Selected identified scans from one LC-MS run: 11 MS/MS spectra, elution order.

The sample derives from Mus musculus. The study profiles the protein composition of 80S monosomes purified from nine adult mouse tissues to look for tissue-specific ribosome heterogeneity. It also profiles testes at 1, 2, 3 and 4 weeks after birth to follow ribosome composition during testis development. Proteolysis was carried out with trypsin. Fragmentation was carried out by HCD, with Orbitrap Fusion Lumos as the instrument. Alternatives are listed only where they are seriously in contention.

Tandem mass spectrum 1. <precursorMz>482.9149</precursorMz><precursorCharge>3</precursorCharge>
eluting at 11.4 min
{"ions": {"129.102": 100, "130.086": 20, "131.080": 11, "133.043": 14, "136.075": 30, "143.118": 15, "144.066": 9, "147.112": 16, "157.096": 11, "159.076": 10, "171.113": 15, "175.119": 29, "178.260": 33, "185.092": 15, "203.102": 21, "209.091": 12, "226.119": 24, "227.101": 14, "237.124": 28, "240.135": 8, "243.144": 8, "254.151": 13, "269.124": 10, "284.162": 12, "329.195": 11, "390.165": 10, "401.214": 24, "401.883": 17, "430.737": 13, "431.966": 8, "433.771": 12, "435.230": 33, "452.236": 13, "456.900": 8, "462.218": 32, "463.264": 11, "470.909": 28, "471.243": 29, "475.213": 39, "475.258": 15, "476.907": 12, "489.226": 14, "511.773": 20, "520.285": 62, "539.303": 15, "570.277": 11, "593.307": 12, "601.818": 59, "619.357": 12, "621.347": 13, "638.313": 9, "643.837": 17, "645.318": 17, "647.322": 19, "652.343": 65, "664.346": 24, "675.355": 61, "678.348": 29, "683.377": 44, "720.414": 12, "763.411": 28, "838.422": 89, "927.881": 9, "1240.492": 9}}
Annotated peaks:
m/z 175.119: y_1
m/z 401.214: y_3
m/z 683.377: y_6
m/z 463.264: y_8²⁺
m/z 520.285: y_9²⁺
m/z 601.818: y_10²⁺
m/z 652.343: y_11²⁺
m/z 435.230: y_11³⁺
m/z 144.066: b_1
m/z 511.773: y_9-NH3²⁺
m/z 593.307: y_10-NH3²⁺
m/z 227.101: b_2-H2O
m/z 390.165: b_3-H2O
m/z 476.907: prec-H2O³⁺
m/z 136.075: imm Y
Putative peptide: [Acetyl]-TTYNNKGPKPER (99%)

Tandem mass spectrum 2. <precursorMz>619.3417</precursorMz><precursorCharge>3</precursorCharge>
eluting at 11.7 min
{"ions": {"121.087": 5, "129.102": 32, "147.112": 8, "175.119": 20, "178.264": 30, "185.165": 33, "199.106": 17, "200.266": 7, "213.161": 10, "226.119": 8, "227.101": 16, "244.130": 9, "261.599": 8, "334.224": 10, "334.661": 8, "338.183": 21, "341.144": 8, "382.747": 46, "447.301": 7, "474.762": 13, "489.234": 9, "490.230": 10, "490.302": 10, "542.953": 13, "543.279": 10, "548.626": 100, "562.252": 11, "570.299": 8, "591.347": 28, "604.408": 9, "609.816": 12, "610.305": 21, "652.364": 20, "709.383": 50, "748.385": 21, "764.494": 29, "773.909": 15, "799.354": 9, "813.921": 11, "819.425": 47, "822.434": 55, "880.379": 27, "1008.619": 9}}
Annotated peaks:
m/z 175.119: y_1
m/z 334.224: y_5²⁺
m/z 764.494: y_6
m/z 382.747: y_6²⁺
m/z 652.364: y_12²⁺
m/z 709.383: y_13²⁺
m/z 773.909: y_14²⁺
m/z 822.434: y_15²⁺
m/z 548.626: y_15³⁺
m/z 213.161: b_2
m/z 813.921: y_15-NH3²⁺
m/z 185.165: a_2
m/z 226.119: int. GPA
m/z 341.144: int. PEN
Putative peptide: VIPENGPAAQDPHKVKR (90%)

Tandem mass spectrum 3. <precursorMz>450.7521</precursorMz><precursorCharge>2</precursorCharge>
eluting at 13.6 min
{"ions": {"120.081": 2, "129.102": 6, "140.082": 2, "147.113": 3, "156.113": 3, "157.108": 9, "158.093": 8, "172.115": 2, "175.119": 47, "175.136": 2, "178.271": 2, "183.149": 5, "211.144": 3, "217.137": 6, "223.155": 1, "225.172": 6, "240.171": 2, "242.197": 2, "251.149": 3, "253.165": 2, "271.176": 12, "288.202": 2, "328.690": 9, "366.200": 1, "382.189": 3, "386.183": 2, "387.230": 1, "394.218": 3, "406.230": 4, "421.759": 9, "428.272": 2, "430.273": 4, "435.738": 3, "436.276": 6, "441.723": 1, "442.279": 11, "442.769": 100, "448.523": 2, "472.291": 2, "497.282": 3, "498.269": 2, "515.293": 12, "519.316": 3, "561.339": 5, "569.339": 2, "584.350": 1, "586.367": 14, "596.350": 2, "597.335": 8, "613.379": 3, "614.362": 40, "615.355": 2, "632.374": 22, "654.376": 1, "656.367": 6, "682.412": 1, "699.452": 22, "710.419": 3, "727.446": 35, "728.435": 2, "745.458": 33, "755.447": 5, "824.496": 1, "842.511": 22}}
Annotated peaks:
m/z 147.113: y_1
m/z 406.230: y_4
m/z 519.316: y_5
m/z 656.367: y_6
m/z 328.690: y_6²⁺
m/z 382.189: b_3
m/z 129.102: y_1-H2O
m/z 217.137: a_2
Putative peptide: MIHLASTK (90%)
Probably mixed in: RLASSVLR [z=2] - y_1 175.119, y_2 288.202, b_5 515.293, y_5 561.339, b_6 614.362, y_6 632.374, b_7 727.446, y_7 745.458

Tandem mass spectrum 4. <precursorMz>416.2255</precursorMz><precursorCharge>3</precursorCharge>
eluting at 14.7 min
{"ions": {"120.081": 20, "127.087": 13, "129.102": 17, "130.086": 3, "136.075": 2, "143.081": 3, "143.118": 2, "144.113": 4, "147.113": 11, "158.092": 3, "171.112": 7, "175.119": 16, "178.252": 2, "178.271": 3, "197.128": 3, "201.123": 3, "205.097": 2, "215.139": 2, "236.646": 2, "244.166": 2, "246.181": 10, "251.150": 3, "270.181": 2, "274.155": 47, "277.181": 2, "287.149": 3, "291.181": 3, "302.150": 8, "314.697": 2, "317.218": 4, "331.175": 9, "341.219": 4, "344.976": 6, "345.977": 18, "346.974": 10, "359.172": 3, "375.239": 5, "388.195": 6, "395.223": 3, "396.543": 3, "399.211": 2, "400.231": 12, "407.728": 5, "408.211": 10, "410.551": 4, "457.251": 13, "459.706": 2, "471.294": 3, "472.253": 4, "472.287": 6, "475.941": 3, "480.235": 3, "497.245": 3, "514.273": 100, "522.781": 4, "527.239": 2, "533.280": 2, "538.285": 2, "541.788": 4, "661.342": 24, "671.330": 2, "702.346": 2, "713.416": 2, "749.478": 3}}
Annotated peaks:
m/z 175.119: y_1
m/z 375.239: y_3
m/z 472.287: y_4
m/z 236.646: y_4²⁺
m/z 314.697: y_5²⁺
m/z 407.728: y_7²⁺
m/z 472.253: y_8²⁺
m/z 388.195: b_6²⁺
m/z 480.235: b_8²⁺
m/z 158.092: y_1-NH3
m/z 399.211: y_7-NH3²⁺
m/z 541.788: y_9-NH3²⁺
m/z 287.149: b_2-NH3
m/z 410.551: prec-NH3³⁺
m/z 120.081: imm F
Putative peptide: FREGERPSLR (99%)

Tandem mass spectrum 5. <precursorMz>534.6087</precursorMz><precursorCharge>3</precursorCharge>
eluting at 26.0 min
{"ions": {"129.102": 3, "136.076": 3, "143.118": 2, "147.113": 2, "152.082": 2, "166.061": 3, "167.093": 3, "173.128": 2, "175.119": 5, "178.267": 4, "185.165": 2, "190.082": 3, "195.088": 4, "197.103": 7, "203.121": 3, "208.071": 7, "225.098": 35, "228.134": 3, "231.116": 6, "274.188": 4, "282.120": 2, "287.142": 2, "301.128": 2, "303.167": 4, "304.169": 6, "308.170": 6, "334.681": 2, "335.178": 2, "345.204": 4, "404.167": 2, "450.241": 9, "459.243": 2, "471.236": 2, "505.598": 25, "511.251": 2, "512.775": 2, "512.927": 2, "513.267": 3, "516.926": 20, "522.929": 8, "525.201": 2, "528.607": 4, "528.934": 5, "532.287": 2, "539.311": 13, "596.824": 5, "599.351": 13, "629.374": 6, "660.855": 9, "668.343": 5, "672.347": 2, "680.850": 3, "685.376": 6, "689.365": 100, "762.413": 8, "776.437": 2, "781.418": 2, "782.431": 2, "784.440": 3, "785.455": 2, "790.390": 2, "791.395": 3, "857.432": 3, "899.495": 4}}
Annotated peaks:
m/z 175.119: y_1
m/z 539.311: y_9²⁺
m/z 596.824: y_10²⁺
m/z 660.855: y_11²⁺
m/z 689.365: y_12²⁺
m/z 505.598: y_13³⁺
m/z 225.098: b_2
m/z 282.120: b_3
m/z 525.201: b_5
m/z 685.376: y_6-NH3
m/z 784.440: y_7-NH3
m/z 680.850: y_12-NH3²⁺
m/z 197.103: a_2
m/z 528.607: prec-H2O³⁺
m/z 528.934: prec-NH3³⁺
m/z 167.093: int. HG-CO
m/z 195.088: int. HG
m/z 136.076: imm Y
Putative peptide: SHGQDYLVGNRLSR (90%)

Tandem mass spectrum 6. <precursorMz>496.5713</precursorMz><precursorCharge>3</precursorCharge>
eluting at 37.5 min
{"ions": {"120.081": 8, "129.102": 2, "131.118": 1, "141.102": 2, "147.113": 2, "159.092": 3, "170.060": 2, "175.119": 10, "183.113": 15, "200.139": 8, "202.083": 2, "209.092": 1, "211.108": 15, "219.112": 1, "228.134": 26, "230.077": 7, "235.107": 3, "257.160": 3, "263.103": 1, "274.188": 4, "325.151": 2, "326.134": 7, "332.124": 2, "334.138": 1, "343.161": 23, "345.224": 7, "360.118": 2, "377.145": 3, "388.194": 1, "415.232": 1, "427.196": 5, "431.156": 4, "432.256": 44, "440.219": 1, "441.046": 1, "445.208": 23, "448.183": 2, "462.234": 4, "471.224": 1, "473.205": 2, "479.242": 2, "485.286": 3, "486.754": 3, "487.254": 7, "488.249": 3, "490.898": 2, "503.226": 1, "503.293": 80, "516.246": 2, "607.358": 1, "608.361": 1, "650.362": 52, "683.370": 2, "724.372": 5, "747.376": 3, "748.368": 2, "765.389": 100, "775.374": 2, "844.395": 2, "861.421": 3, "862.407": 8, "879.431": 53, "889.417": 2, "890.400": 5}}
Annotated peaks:
m/z 175.119: y_1
m/z 274.188: y_2
m/z 724.372: y_6
m/z 257.160: y_2-NH3
m/z 490.898: prec-NH3³⁺
m/z 120.081: imm F
m/z 159.092: imm W
Putative peptide: WGFGTSQPSHEVR (90%)
Probably mixed in: LNDFASAVR [z=2] - b_2 228.134, b_3 343.161, y_3 345.224, y_4 432.256, y_5 503.293, y_6 650.362, y_7 765.389, y_8 879.431

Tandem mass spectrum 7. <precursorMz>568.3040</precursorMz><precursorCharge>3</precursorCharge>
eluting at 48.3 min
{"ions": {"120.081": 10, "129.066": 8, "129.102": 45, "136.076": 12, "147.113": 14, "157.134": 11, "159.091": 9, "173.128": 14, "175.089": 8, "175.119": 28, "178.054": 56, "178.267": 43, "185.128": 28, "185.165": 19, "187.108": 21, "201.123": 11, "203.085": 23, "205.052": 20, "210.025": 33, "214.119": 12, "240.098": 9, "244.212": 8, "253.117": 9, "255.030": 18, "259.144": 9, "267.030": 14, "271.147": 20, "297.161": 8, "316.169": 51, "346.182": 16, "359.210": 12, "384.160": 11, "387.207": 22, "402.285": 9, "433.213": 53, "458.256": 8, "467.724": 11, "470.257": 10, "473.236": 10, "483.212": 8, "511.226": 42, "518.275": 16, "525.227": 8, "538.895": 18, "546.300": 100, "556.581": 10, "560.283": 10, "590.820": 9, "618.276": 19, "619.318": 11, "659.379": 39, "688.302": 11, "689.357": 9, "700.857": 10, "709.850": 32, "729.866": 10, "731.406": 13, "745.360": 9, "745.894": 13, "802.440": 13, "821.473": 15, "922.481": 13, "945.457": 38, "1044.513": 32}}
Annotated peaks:
m/z 175.119: y_1
m/z 346.182: y_3
m/z 433.213: y_4
m/z 546.300: y_5
m/z 659.379: y_6
m/z 201.123: b_2
m/z 458.256: b_4
m/z 387.207: b_7²⁺
m/z 945.457: b_9
m/z 473.236: b_9²⁺
m/z 1044.513: b_10
m/z 173.128: a_2
Putative peptide: SLKEISDGDVIISGNR (99%)

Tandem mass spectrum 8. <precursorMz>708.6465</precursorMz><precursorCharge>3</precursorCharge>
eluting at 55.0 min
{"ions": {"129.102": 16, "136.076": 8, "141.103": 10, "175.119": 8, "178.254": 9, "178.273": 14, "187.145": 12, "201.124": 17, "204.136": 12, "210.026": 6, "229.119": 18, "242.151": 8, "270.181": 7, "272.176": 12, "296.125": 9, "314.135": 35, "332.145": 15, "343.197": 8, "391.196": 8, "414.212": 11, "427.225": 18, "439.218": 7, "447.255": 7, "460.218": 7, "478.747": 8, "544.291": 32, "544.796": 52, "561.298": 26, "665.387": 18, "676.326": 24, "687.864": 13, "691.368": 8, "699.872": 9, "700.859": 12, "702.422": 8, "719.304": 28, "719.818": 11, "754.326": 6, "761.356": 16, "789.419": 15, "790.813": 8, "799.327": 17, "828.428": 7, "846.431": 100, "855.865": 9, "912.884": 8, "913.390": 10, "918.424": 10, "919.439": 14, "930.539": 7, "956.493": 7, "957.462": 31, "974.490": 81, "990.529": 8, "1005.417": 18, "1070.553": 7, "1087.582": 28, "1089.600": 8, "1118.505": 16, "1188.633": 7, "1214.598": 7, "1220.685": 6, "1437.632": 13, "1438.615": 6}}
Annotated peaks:
m/z 175.119: y_1
m/z 1437.632: y_12
m/z 719.304: y_12²⁺
m/z 799.327: y_13²⁺
m/z 855.865: y_14²⁺
m/z 912.884: y_15²⁺
m/z 414.212: b_3
m/z 790.813: y_13-NH3²⁺
m/z 272.176: a_2
m/z 913.390: y_15²⁺+i
Putative peptide: LWNLC[Carbamidomethyl]PDNMEAC[Carbamidomethyl]KSETR (90%)

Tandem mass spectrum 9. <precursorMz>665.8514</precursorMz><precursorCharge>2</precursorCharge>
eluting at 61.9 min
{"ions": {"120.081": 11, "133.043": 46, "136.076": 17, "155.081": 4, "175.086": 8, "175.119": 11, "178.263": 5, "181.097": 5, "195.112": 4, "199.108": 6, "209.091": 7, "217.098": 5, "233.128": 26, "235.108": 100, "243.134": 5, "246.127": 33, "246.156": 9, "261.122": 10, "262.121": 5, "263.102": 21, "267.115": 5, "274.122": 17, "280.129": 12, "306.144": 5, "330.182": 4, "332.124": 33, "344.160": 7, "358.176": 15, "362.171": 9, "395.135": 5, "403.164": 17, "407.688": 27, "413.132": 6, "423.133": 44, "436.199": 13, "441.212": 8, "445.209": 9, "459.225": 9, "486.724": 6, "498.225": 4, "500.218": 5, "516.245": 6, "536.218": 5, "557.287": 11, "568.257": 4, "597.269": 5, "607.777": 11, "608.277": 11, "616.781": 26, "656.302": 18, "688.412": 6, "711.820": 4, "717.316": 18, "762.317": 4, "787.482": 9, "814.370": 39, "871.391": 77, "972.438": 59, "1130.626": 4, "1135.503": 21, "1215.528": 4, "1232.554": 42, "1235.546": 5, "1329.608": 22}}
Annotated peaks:
m/z 688.412: y_5
m/z 787.482: y_6
m/z 1130.626: y_9
m/z 413.132: b_4-H2O
Putative peptide: EADDIVNWLKK (90%)

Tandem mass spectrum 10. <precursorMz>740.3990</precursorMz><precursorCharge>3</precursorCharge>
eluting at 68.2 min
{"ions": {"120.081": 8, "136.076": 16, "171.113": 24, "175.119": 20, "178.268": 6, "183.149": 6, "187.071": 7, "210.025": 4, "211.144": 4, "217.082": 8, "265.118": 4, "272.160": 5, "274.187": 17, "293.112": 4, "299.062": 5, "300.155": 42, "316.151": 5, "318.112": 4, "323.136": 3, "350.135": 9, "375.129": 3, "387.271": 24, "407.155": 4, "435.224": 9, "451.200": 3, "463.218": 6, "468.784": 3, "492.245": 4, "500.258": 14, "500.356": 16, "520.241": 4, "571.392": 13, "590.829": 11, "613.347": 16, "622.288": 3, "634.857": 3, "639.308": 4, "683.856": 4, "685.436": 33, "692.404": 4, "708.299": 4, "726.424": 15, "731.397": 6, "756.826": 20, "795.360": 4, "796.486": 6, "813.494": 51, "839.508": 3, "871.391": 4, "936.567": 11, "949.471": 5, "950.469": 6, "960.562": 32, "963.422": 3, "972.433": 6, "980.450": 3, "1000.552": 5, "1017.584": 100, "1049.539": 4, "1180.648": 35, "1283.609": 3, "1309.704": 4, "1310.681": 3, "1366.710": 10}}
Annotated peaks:
m/z 175.119: y_1
m/z 500.258: y_5
m/z 613.347: y_6
m/z 726.424: y_7
m/z 839.508: y_8
m/z 936.567: y_9
m/z 468.784: y_9²⁺
m/z 217.082: b_2
m/z 316.151: b_3
m/z 972.433: b_8
m/z 1283.609: b_11
m/z 136.076: imm Y
Putative peptide: SEVYYDKSPLTPILLGNPGR (90%)
Probably mixed in: LGEYGFQNAILVR [z=2] - b_2 171.113, y_2 274.187, b_3 300.155, y_3 387.271, b_4 463.218, y_4 500.356, b_5 520.241, y_5 571.392, y_6 685.436, y_7 813.494, y_8 960.562, b_9 980.450, y_9 1017.584, y_10 1180.648, y_12 1366.710

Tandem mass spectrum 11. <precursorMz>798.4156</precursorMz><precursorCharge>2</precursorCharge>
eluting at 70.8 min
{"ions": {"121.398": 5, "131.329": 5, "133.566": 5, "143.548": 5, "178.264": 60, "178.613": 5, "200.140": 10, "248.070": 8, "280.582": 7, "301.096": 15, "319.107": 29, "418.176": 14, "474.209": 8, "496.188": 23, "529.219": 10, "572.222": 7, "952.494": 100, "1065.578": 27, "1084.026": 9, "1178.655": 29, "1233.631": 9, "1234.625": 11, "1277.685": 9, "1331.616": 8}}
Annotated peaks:
m/z 952.494: y_8
m/z 1065.578: y_9
m/z 1178.655: y_10
m/z 248.070: b_2
m/z 319.107: b_3
m/z 418.176: b_4
m/z 301.096: b_3-H2O
Putative peptide: C[Carbamidomethyl]SAVLLPTTAYMLR (90%)